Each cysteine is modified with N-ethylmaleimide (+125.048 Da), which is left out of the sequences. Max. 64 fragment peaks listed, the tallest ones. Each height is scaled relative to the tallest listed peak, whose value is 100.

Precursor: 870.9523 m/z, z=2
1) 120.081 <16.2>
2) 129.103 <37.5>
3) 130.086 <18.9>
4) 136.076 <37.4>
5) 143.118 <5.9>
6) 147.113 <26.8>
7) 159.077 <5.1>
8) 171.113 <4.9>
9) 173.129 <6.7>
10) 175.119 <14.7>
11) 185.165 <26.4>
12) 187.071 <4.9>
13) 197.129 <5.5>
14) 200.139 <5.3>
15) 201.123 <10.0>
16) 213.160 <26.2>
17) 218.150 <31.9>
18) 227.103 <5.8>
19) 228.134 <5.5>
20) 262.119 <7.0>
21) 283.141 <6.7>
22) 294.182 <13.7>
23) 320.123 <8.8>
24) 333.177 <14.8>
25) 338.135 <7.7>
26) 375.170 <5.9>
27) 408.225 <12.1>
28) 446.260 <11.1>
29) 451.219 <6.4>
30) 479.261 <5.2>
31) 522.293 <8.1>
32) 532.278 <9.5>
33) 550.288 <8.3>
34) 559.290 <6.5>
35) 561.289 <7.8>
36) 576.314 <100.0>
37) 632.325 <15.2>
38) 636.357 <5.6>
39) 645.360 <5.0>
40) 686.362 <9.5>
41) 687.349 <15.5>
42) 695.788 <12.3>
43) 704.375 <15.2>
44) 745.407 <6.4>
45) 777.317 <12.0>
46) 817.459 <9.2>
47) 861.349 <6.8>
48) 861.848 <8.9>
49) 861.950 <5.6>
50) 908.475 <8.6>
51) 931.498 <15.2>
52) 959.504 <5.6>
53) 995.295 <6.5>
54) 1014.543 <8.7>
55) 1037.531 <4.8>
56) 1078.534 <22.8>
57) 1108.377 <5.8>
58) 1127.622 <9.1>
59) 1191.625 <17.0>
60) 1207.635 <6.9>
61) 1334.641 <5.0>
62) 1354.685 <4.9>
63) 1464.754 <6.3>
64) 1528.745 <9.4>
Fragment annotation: 147.113 (y1 +K) | 294.182 (y2 +F) | 408.225 (y3 +N) | 479.261 (y4 +A) | 576.314 (y5 +P) | 704.375 (y6 +Q) | 817.459 (y7 +I) | 931.498 (y8 +N) | 1078.534 (y9 +M[Oxidation]) | 1191.625 (y10 +I) | 1354.685 (y11 +Y) | 1528.745 (y13 +SS) | 213.160 (b2 +VL) | 550.288 (b5 +SSY) | 1037.531 (b9) | 129.103 (y1-H2O) | 130.086 (y1-NH3) | 559.290 (y5-NH3) | 687.349 (y6-NH3) | 1014.543 (y9-CH4SO) | 1127.622 (y10-CH4SO) | 1464.754 (y13-CH4SO) | 532.278 (b5-H2O) | 645.360 (b6-H2O) | 185.165 (a2) | 522.293 (a5) | 861.950 (precursor-H2O²⁺) | 173.129 (internal LS-CO) | 200.139 (internal NI-CO) | 201.123 (internal LS) | 228.134 (internal NI) | 262.119 (internal NF) | 283.141 (internal PAN) | 320.123 (internal SSY-H2O) | 338.135 (internal SSY) | 375.170 (internal IM[Oxidation]N) | 451.219 (internal LSSY) | 120.081 (F immonium) | 136.076 (Y immonium)
Assignment: VLSSYIM[Oxidation]NIQPANFK
P(correct): 0.99
Molecular formula: C79H125N19O23S | Calculated monoisotopic mass: 1739.8916 Da | Precursor error: -0.9 ppm | Explained intensity: 71% | Measured neutral mass: 1739.890 Da

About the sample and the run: Origin (species): Drosophila melanogaster. The sample: strain: S2R+; material: cells; genotype: control knockdown (lacZ dsRNA). Peptides were produced with trypsin as the protease. Instrument: Q Exactive Plus (fragmentation by HCD).